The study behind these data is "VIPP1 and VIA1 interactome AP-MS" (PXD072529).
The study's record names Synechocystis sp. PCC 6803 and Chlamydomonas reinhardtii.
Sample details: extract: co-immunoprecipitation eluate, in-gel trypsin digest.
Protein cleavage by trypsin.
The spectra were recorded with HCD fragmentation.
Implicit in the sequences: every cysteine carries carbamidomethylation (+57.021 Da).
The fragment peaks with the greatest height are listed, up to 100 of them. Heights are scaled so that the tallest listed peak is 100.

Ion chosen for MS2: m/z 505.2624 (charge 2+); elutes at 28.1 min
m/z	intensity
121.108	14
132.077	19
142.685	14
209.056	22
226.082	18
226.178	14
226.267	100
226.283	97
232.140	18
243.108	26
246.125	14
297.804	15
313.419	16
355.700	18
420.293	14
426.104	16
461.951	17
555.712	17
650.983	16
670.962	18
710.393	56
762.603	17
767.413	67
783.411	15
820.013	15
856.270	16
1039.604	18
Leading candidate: NQGPGGPGIGR
Chance of being right: 0.90
Modified residues: none; Share of listed intensity explained: 29%; Organism: Chlamydomonas reinhardtii; Measured neutral mass: 1008.510 Da; Residues whose order the peaks leave open: N1-Q2, P4-I9, G10-R11
Matched peaks:
ion	m/z
b2-NH3+	226.082
y2+	232.140
b2+	243.108
y8++	355.700
y8+	710.393
y9+	767.413